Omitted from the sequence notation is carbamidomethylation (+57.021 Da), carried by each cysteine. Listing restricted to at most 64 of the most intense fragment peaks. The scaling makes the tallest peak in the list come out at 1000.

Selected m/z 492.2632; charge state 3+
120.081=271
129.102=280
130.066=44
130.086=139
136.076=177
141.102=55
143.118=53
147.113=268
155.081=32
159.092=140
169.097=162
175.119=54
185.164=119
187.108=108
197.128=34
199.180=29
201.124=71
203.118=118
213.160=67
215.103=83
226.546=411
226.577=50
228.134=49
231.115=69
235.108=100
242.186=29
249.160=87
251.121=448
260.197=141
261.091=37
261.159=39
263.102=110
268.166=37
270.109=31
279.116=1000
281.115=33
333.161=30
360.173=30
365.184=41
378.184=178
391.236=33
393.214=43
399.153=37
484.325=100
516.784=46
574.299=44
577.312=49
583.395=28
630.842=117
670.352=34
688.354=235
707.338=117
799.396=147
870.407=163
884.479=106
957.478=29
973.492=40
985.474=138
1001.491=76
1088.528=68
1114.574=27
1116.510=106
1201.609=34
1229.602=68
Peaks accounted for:
129.10  y1-H2O
147.11  y1
688.35  y11 2+
260.20  y2
159.09  imm. W
130.09  y1-NH3
630.84  y10 2+
187.11  a2
215.10  b2
577.31  y4
516.78  y8 2+
574.30  y9 2+
670.35  b6
391.24  y3
242.19  y2-H2O
Best hit: VDIDRAVEWMLK
Confidence in the match: 0.98
Lower-ranked matches: n/a
Calculated monoisotopic mass: 1473.7650 Da
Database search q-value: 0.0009
Protein: Small ribosomal subunit protein bS16 (rpsP, H9UBZ0)
Position in protein: 50-61
Residues the ladder does not order: R5-A6, V7-E8

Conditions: The sample was prepared from Fervidobacterium pennivorans DSM 9078. Experimental condition: strain: DSM 9078; genome: CP003260. Enzymatic digestion was performed using trypsin. For these measurements the instrument was Orbitrap Exploris 480.